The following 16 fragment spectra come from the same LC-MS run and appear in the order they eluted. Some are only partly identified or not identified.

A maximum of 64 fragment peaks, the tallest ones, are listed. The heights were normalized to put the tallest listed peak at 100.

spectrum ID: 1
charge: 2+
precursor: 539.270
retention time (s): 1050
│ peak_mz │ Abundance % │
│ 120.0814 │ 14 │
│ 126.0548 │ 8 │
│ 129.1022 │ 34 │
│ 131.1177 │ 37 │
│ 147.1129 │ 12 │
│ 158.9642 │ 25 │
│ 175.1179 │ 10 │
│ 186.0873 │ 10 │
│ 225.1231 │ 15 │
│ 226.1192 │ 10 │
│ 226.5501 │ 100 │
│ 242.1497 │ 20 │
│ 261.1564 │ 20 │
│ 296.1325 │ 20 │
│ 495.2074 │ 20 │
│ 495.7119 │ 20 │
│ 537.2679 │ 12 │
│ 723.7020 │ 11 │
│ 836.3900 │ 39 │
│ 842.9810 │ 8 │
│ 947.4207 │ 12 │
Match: IQNANFENK (confidence 99%)
Precursor neutral mass: 1076.525 Da
Ions assigned: [(120.0814, "imm(F)"), (129.1022, "y1-H2O"), (147.1129, "y1"), (225.1231, "b2-NH3"), (242.1497, "b2"), (261.1564, "y2"), (537.2679, "y4"), (836.3900, "y7"), (947.4207, "y8-NH3")]

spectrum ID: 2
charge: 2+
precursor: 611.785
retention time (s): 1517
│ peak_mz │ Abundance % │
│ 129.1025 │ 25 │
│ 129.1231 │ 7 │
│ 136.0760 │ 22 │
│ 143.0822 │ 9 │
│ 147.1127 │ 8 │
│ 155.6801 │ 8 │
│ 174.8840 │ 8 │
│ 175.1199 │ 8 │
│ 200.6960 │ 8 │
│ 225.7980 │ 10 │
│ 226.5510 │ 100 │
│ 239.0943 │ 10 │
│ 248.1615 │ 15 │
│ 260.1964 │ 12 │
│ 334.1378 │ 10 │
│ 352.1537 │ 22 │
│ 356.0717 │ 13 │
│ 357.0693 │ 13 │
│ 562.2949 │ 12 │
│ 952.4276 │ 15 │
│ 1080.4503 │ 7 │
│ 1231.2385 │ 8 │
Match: AAQTMDELDTK (confidence 90%)
Precursor neutral mass: 1221.555 Da
Ions assigned: [(129.1025, "y1-H2O"), (143.0822, "b2"), (147.1127, "y1"), (248.1615, "y2"), (952.4276, "y8")]

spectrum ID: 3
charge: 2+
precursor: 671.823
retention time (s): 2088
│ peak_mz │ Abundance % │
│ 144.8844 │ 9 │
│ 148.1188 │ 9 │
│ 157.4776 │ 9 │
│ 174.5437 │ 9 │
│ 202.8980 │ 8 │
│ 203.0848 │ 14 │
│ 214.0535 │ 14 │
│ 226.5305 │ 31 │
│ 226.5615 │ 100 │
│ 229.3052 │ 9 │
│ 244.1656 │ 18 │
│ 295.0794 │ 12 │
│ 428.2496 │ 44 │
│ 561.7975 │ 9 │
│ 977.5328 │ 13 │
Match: M(ox)M(ox)ATYSVVPSPK (confidence 90%)
Precursor neutral mass: 1341.631 Da
Ions assigned: [(244.1656, "y2"), (295.0794, "b2"), (428.2496, "y4"), (977.5328, "y9")]

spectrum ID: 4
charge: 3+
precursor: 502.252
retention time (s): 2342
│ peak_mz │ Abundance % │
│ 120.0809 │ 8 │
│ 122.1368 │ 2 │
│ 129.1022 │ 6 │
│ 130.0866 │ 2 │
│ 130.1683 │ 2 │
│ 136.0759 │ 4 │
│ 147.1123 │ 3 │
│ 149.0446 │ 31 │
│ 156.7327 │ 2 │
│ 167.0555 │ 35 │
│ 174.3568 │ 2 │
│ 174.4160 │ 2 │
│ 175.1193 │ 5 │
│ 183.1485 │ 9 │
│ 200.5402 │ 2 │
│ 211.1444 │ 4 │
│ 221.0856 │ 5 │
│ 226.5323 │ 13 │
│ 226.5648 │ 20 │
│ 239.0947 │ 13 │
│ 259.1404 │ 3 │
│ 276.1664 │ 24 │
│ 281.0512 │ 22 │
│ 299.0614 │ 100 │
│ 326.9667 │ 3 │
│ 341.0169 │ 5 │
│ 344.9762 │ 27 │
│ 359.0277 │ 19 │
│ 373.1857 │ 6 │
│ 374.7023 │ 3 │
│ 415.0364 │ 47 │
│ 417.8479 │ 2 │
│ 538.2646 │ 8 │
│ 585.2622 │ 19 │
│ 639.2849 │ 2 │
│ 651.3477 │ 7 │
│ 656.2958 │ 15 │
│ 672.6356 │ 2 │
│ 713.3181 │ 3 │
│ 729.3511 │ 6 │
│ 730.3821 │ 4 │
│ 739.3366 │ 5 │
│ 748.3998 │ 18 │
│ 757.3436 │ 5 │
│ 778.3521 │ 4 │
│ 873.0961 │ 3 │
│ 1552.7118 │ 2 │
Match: RSEPDATPLFDTR (confidence 99%)
Precursor neutral mass: 1503.734 Da
Ions assigned: [(120.0809, "imm(F)"), (175.1193, "y1"), (259.1404, "y2-NH3"), (276.1664, "y2"), (373.1857, "b3"), (374.7023, "y6++"), (538.2646, "y4"), (585.2622, "b5"), (651.3477, "y5"), (656.2958, "b6"), (729.3511, "a7"), (730.3821, "y6-H2O"), (739.3366, "b7-H2O"), (748.3998, "y6"), (757.3436, "b7")]

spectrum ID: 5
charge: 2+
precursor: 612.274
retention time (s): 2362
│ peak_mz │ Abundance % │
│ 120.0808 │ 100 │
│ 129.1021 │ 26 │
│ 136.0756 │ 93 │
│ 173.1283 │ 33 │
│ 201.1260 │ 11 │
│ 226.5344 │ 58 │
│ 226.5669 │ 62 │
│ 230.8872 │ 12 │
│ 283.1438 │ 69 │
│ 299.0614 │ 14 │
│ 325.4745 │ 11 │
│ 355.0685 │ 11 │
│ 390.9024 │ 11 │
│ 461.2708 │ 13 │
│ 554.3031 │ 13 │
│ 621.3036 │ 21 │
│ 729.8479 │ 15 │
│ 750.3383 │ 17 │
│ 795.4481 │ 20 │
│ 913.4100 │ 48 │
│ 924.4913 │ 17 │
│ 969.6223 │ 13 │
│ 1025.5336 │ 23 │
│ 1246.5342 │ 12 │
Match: FYYEC(cam)SNLK (confidence 99%)
Precursor neutral mass: 1222.533 Da
Ions assigned: [(120.0808, "imm(F)"), (129.1021, "y1-H2O"), (136.0756, "imm(Y)"), (283.1438, "a2"), (461.2708, "y4"), (621.3036, "y5"), (750.3383, "y6"), (913.4100, "y7")]

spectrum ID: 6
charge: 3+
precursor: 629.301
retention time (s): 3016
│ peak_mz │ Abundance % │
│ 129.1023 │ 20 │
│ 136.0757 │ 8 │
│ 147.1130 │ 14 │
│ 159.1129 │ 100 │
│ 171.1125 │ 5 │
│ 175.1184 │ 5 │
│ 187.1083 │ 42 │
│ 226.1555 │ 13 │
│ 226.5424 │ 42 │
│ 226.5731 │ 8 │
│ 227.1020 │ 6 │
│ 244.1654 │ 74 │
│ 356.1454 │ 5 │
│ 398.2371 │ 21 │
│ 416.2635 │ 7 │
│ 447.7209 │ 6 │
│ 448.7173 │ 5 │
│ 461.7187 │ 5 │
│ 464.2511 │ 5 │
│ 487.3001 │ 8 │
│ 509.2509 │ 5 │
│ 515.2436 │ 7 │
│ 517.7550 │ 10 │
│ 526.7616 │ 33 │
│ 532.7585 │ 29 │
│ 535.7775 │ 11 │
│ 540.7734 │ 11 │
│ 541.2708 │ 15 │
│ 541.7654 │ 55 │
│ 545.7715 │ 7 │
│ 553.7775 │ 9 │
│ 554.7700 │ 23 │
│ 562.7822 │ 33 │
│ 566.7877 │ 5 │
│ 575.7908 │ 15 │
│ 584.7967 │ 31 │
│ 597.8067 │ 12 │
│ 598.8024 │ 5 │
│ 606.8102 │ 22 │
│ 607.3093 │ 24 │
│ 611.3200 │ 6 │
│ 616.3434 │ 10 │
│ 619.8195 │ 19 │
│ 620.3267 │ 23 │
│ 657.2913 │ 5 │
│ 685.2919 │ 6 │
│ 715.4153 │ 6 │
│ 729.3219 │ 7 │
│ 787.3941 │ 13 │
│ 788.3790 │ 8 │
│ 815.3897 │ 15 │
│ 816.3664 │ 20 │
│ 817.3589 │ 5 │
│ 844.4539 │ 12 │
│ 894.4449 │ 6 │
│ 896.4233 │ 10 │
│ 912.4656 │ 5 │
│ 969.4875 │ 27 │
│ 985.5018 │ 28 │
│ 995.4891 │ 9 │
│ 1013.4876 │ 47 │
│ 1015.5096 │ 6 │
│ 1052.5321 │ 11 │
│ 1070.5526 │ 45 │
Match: DAREEGASPEEVEAAIGR (confidence 90%)
Precursor neutral mass: 1884.881 Da
Ions assigned: [(175.1184, "y1"), (416.2635, "y4"), (487.3001, "y5"), (535.7775, "y10++"), (616.3434, "y6"), (715.4153, "y7"), (729.3219, "b7"), (844.4539, "y8"), (1052.5321, "y10-H2O"), (1070.5526, "y10")]

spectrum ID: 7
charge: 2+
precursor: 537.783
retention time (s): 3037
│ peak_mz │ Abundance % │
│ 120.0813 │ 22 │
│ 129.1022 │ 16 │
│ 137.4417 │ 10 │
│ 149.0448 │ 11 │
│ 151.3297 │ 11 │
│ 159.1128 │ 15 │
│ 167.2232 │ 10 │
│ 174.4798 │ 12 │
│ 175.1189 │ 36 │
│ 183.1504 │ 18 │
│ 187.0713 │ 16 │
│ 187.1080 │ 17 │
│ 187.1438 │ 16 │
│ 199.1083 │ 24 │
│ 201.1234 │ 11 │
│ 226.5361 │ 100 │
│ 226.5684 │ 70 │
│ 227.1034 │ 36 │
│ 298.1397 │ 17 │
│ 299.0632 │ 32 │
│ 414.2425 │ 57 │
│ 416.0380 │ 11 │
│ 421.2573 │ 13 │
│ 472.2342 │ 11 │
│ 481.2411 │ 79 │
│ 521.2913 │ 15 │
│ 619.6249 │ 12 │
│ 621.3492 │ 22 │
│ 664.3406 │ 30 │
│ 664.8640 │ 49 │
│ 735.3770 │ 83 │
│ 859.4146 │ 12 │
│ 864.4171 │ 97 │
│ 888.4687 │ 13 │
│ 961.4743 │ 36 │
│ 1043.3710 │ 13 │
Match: LPEAQDVFR (confidence 99%)
Precursor neutral mass: 1073.551 Da
Ions assigned: [(120.0813, "imm(F)"), (175.1189, "y1"), (183.1504, "a2"), (199.1083, "int. PE-CO"), (227.1034, "int. PE"), (298.1397, "int. PEA"), (421.2573, "y3"), (472.2342, "y8-H2O++"), (481.2411, "y8++"), (664.3406, "y5"), (735.3770, "y6"), (864.4171, "y7"), (961.4743, "y8")]

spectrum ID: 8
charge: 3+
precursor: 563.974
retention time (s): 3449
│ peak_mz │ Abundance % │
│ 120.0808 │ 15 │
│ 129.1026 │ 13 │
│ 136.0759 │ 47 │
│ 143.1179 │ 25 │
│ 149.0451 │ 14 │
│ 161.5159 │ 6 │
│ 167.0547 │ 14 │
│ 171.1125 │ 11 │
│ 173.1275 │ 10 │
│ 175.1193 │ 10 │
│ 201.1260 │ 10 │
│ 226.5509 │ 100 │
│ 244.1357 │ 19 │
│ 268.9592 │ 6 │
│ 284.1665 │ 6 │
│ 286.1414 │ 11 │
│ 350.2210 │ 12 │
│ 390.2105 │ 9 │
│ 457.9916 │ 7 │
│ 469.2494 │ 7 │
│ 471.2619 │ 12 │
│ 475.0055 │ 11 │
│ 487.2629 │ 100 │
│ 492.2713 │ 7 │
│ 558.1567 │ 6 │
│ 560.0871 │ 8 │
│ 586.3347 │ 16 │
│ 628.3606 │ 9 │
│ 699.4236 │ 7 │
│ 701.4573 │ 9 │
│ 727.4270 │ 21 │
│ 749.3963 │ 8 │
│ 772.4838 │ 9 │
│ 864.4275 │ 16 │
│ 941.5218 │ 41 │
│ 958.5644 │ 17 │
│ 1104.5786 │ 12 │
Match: LGRFPGVVDYVPAGSR (confidence 99%)
Precursor neutral mass: 1688.900 Da
Ions assigned: [(120.0808, "imm(F)"), (136.0759, "imm(Y)"), (143.1179, "a2"), (171.1125, "b2"), (175.1193, "y1"), (244.1357, "y5++"), (390.2105, "y4"), (469.2494, "y5-H2O"), (471.2619, "b9++"), (487.2629, "y5"), (586.3347, "y6"), (628.3606, "b6"), (727.4270, "b7"), (749.3963, "y7"), (864.4275, "y8"), (941.5218, "b9"), (1104.5786, "b10")]

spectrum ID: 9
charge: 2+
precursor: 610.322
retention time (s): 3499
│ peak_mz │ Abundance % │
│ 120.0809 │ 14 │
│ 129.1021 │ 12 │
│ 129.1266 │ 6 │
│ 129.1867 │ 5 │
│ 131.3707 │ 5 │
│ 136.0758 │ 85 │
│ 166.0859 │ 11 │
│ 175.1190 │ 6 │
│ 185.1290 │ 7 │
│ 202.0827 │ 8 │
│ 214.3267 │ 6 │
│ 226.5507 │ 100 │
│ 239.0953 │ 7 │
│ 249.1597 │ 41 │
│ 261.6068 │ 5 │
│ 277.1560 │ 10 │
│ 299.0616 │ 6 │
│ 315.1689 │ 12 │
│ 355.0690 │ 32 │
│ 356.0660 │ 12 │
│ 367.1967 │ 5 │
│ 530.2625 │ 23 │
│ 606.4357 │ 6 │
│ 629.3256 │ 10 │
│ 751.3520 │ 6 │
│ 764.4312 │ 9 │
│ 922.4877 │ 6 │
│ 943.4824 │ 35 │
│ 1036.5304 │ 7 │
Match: YLSNLVYGYK (confidence 90%)
Precursor neutral mass: 1218.629 Da
Ions assigned: [(129.1021, "y1-H2O"), (136.0758, "imm(Y)"), (202.0827, "int. SN"), (249.1597, "a2"), (277.1560, "b2"), (315.1689, "y5++"), (367.1967, "y3"), (530.2625, "y4"), (629.3256, "y5"), (943.4824, "y8")]

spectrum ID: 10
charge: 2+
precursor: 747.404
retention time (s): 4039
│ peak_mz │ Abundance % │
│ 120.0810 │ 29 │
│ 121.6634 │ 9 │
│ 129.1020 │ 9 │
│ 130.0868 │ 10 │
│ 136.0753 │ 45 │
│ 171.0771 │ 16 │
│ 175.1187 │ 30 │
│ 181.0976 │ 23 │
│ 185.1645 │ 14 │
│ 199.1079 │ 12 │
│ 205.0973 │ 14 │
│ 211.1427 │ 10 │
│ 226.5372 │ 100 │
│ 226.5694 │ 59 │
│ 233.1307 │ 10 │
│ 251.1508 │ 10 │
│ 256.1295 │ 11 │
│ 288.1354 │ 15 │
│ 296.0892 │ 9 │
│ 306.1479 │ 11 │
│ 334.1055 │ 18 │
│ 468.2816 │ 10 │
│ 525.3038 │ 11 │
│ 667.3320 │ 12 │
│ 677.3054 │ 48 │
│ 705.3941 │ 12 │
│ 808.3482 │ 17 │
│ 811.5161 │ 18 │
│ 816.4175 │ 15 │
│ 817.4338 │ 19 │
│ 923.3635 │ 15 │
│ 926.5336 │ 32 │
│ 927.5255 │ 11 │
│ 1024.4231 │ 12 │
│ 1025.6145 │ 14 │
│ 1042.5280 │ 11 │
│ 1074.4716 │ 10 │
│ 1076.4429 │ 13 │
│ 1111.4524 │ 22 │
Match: FGTYVDGPVAAGLVK (confidence 90%)
Precursor neutral mass: 1492.793 Da
Ions assigned: [(120.0810, "imm(F)"), (129.1020, "y1-H2O"), (130.0868, "y1-NH3"), (136.0753, "imm(Y)"), (205.0973, "b2"), (288.1354, "b3-H2O"), (306.1479, "b3"), (811.5161, "y9"), (926.5336, "y10"), (1025.6145, "y11")]

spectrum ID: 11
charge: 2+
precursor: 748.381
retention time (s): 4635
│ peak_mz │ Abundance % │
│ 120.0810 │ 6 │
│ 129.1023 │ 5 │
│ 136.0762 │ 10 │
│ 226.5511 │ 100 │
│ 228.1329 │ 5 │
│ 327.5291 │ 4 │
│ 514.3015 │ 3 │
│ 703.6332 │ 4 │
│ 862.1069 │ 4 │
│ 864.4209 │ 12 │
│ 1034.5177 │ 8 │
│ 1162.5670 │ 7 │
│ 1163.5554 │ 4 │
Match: YGLGAGIWTSDLSR (confidence 60%)
Precursor neutral mass: 1494.747 Da
Ions assigned: [(136.0762, "imm(Y)"), (228.1329, "int. GLG"), (864.4209, "y7"), (1034.5177, "y9"), (1162.5670, "y11")]

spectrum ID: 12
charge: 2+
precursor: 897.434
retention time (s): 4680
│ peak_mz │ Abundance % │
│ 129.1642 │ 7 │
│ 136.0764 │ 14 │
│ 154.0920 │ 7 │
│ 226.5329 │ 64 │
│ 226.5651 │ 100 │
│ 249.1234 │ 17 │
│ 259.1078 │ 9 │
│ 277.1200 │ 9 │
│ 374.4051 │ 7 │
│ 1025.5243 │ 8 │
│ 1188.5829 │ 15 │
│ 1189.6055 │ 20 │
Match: EFESIYSSTIQTFNK (confidence 30%); alternatively EFESIYSSTLQTFNK (confidence 30%)
Precursor neutral mass: 1792.853 Da
Ions assigned (top candidate): [(136.0764, "imm(Y)"), (249.1234, "a2"), (259.1078, "b2-H2O"), (277.1200, "b2"), (1025.5243, "y9"), (1188.5829, "y10")]

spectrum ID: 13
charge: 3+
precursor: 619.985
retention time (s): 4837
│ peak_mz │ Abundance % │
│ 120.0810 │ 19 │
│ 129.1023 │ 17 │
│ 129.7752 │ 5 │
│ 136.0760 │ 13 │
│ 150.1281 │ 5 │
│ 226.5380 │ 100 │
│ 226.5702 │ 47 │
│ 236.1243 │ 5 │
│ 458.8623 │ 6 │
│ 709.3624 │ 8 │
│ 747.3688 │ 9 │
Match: KFLDDQLAAFDFSNVK (confidence 60%)
Precursor neutral mass: 1856.933 Da
Ions assigned: [(120.0810, "imm(F)"), (129.1023, "y1-H2O"), (709.3624, "y6"), (747.3688, "b6")]

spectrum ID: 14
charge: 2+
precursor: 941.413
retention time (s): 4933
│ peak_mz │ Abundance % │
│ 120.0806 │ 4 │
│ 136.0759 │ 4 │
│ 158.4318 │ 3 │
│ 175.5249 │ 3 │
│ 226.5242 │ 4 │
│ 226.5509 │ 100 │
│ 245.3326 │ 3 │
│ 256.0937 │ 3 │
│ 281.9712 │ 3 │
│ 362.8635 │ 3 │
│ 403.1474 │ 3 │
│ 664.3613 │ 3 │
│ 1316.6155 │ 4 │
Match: DTGEYTYEVC(cam)LFGEAK (confidence 60%)
Precursor neutral mass: 1880.811 Da
Ions assigned: [(120.0806, "imm(F)"), (136.0759, "imm(Y)"), (256.0937, "b3-H2O"), (403.1474, "b4"), (664.3613, "y6"), (1316.6155, "y11")]

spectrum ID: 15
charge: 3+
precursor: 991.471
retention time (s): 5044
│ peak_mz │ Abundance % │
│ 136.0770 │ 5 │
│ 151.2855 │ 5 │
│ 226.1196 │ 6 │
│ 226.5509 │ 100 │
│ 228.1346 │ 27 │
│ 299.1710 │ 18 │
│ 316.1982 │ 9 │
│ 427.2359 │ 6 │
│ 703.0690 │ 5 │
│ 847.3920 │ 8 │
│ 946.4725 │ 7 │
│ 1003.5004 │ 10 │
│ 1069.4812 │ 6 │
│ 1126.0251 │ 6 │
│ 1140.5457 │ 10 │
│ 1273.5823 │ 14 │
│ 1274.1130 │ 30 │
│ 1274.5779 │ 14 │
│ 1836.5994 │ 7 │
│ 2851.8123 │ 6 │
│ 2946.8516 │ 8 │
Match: INAQPGAALTDMESYGNVHGVSFQYFR (confidence 60%)
Precursor neutral mass: 2971.391 Da
Ions assigned: [(136.0770, "imm(Y)"), (226.1196, "int. PGA"), (228.1346, "b2"), (299.1710, "b3"), (427.2359, "b4"), (946.4725, "y7"), (1003.5004, "y8"), (1140.5457, "y9"), (1273.5823, "y23++")]

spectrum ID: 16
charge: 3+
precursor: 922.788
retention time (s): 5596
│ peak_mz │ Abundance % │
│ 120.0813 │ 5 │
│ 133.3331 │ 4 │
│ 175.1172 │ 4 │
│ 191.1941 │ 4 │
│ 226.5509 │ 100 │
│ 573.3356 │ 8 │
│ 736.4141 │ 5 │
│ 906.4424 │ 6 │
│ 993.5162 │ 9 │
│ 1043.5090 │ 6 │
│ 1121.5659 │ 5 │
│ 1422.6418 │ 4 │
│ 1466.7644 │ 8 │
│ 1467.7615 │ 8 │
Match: QM(ox)IEVQLDPTEPTFQAWYPTVTR (confidence 60%)
Precursor neutral mass: 2765.342 Da
Ions assigned: [(120.0813, "imm(F)"), (175.1172, "y1"), (573.3356, "y5"), (993.5162, "y8"), (1121.5659, "y9"), (1466.7644, "y12"), (1467.7615, "y12 13C")]

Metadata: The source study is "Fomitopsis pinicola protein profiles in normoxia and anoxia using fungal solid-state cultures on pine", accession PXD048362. This sample is of Fomitopsis pinicola origin. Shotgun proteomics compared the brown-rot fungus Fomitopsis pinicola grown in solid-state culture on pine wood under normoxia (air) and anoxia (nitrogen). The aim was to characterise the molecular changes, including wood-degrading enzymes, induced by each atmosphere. Protease used: trypsin. Spectra from Orbitrap Exploris 480.